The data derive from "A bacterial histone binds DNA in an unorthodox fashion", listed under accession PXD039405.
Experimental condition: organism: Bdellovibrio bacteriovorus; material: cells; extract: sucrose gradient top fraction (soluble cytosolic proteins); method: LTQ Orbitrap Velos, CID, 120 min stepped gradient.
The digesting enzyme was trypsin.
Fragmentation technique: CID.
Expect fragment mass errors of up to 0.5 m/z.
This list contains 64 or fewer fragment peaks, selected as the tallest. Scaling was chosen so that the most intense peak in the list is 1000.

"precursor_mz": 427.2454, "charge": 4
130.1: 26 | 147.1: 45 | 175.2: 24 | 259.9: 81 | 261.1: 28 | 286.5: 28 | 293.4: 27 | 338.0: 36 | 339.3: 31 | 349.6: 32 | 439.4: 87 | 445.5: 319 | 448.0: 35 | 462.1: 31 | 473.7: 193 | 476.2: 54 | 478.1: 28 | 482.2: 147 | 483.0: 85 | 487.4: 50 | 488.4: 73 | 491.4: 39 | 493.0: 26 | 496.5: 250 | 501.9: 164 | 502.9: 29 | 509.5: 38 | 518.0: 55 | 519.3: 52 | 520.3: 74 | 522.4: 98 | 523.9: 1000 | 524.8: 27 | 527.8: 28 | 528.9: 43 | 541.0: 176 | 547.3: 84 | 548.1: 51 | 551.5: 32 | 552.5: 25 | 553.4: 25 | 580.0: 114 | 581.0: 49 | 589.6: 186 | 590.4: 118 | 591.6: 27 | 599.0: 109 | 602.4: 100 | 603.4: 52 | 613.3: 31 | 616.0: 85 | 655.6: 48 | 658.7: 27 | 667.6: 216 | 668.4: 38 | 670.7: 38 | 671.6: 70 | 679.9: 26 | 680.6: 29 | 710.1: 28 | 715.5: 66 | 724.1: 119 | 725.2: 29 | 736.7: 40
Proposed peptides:
1) HPLQHIQHLNDILK	99%
Elemental formula: C77H124N24O20
Monoisotopic mass: 1704.9424 Da
Precursor error: +5.9 ppm
Bonds covered: 9 of 13
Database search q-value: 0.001
Taxon: Bdellovibrio bacteriovorus
Measured neutral mass: 1704.952 Da
Explained peaks: 147.1 is y1+, 488.4 is y4+, 602.4 is y5+, 715.5 is y6+, 547.3 is y9++, 616.0 is y10++, 523.9 is y13+++, 476.2 is b4+, 613.3 is b5+, 496.5 is b8++, 667.6 is b11++, 445.5 is b11+++, 724.1 is b12++, 603.4 is y5+ isotope